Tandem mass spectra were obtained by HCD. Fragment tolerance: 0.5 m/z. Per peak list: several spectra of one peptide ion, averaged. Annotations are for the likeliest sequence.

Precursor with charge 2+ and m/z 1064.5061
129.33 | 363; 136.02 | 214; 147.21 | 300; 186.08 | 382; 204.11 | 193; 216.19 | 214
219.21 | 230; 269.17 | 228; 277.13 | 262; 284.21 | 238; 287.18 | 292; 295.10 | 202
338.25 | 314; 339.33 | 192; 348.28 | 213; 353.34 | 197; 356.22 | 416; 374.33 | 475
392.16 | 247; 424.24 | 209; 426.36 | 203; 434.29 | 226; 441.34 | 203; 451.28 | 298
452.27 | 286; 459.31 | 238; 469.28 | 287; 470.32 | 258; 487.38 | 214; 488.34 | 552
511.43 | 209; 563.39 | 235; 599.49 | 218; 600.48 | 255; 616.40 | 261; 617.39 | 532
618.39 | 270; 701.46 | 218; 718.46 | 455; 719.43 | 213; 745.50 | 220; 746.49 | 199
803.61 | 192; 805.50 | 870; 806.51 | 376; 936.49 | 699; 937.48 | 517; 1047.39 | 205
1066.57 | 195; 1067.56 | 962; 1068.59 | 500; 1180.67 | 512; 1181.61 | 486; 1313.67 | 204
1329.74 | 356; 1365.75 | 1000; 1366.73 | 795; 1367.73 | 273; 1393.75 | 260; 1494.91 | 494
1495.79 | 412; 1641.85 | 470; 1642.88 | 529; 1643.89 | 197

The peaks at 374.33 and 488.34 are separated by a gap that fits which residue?
The residue mass of asparagine (N) is 114.04, which matches the gap of 114.01.

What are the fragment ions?
y1 at 147.21, y4 at 374.33, y5 at 488.34, y6 at 617.39, y7 at 718.46, y8 at 805.50, y9 at 936.49, y10 at 1067.56, y11 at 1180.67, y13 at 1365.75, y14 at 1494.91, y15 at 1641.85, b2 at 186.08, b3 at 287.18, b5 at 487.38, y6-H2O at 599.49, y6-NH3 at 600.48, y7-NH3 at 701.46, b3-H2O at 269.17, b5-H2O at 469.28, b6-H2O at 616.40, b7-H2O at 745.50, b13-NH3 at 1393.75, a5 at 459.31, b4-H2O or y4-H2O at 356.22, y6 13C at 618.39, y7 13C at 719.43, y8 13C at 806.51, y9 13C at 937.48, y10 13C at 1068.59, y13 13C at 1366.73, y14 13C at 1495.79, y15 13C at 1642.88

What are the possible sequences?
  ANTSLFEGQLMMSTENGGIK, 99%